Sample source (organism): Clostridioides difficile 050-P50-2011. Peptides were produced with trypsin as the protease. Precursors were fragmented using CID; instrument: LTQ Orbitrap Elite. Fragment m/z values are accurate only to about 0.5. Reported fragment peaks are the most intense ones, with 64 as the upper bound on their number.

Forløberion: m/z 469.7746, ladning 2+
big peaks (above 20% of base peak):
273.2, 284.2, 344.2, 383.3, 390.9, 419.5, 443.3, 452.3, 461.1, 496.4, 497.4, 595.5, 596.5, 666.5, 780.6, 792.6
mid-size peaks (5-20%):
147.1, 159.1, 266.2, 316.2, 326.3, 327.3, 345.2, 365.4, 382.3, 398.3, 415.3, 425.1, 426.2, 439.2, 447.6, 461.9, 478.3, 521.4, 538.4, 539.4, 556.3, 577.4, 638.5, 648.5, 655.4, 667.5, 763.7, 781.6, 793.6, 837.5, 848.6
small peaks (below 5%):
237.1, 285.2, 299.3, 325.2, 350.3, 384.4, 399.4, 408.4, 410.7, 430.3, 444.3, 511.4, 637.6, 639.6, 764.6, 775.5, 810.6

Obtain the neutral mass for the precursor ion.
First m/z − 1.00728, then × 2: 937.535 Da.

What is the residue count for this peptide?
It contains 9 residues.

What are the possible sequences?
- TGNAVLVHK (0.99)

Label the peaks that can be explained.
461.1 is p-H2O++, 595.5 is y5+, 496.4 is y4+, 390.9 is y7++, 666.5 is y6+, 419.5 is y8++, 344.2 is b4+, 383.3 is y3+, 792.6 is b8+, 596.5 is y5+ iso1, 780.6 is y7+, 284.2 is y2+, 443.3 is b5+, 497.4 is y4+ iso1, 273.2 is b3+, 426.2 is b5-NH3+, 667.5 is y6+ iso1, 266.2 is y2-H2O+, 539.4 is b6-NH3+, 793.6 is b8+ iso1, 781.6 is y7+ iso1, 556.3 is b6+, 415.3 is a5+, 316.2 is a4+, 577.4 is y5-H2O+, 478.3 is y4-H2O+, 538.4 is b6-H2O+, 327.3 is b4-NH3+, 326.3 is b4-H2O+, 365.4 is y3-H2O+, 147.1 is y1+, 648.5 is y6-H2O+, 655.4 is b7+, 837.5 is y8+, 159.1 is b2+, 384.4 is y3+ iso1, 444.3 is b5+ iso1, 775.5 is b8-NH3+

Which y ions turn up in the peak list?
y1, y2, y3, y4, y5, y6, y7 and y8.

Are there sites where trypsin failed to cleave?
No missed sites.